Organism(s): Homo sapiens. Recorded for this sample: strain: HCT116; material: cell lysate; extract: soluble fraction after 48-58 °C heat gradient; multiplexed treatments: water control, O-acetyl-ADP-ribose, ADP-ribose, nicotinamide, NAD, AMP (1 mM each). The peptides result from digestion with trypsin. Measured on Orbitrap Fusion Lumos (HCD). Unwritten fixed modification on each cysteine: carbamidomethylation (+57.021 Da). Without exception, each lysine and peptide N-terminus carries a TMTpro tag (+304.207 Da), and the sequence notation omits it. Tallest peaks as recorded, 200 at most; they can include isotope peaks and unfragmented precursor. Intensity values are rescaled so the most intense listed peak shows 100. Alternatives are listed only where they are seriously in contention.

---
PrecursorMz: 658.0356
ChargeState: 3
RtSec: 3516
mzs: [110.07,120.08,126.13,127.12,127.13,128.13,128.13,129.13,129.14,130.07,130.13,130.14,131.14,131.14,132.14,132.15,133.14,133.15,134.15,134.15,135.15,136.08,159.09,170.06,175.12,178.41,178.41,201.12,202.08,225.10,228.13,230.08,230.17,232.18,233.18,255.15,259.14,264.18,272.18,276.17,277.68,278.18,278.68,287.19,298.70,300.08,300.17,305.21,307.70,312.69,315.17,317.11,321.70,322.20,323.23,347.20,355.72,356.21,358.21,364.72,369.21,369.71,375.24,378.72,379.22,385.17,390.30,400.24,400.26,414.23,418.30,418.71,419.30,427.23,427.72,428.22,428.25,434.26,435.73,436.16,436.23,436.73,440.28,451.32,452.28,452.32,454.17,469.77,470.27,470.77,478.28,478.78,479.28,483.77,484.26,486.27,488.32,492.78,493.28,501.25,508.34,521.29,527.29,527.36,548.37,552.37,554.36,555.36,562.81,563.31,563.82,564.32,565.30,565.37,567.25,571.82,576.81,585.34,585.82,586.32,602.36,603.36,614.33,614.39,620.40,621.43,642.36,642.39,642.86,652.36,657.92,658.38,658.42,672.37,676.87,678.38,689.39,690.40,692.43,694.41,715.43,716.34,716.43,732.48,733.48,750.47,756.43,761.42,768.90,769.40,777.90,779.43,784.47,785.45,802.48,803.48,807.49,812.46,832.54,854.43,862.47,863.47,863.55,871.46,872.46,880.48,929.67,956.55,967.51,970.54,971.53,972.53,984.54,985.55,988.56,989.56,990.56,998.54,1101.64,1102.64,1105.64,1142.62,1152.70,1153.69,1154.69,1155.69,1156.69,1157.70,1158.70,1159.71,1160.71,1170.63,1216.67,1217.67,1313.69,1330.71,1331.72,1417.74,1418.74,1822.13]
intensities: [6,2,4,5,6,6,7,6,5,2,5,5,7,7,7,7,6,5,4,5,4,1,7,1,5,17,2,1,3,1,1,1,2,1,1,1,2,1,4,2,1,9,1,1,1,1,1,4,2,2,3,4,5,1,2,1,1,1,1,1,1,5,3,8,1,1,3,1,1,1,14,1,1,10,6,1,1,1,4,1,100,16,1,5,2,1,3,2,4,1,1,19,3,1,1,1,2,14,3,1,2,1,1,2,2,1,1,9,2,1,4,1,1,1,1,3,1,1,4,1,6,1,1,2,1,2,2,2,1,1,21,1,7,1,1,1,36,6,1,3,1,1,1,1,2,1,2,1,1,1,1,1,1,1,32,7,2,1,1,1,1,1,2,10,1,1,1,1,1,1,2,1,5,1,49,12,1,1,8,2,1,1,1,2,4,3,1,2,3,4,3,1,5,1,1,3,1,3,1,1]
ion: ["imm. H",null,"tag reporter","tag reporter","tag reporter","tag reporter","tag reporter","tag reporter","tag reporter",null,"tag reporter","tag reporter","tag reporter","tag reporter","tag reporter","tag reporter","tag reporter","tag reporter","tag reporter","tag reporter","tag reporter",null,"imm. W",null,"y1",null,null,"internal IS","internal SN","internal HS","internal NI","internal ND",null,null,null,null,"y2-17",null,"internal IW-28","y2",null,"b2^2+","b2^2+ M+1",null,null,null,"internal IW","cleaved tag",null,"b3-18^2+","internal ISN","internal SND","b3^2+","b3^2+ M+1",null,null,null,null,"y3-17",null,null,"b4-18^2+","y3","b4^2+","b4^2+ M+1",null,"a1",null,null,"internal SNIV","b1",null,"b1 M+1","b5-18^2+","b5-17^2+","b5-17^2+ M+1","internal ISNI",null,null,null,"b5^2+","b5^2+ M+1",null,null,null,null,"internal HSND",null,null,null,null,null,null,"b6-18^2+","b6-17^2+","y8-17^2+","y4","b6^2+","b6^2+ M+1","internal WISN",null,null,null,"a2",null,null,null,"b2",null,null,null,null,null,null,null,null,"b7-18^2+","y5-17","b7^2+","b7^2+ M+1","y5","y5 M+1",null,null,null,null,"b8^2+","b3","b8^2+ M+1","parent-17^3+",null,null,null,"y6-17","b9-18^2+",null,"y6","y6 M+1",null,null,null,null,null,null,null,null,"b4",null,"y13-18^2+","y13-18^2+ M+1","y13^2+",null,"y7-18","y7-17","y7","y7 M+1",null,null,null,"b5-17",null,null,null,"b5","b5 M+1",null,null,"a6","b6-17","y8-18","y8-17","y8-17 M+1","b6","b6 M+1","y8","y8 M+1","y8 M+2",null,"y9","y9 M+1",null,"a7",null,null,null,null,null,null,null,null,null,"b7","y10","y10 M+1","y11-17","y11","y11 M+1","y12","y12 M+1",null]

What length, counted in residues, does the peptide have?
A total of 14 residues.

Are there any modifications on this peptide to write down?
Negative.

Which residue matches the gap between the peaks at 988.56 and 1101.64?
The two peaks differ by 113.08; this matches leucine or isoleucine (L/I), residue mass 113.08.

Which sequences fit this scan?
IHSNDIWISNIVTR - confident

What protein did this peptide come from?
Dipeptidyl peptidase 8 (DPP8, Q6V1X1), residues 231 to 244.

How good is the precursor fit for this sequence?
theoretical_mz=658.0360; error=-0.6 ppm.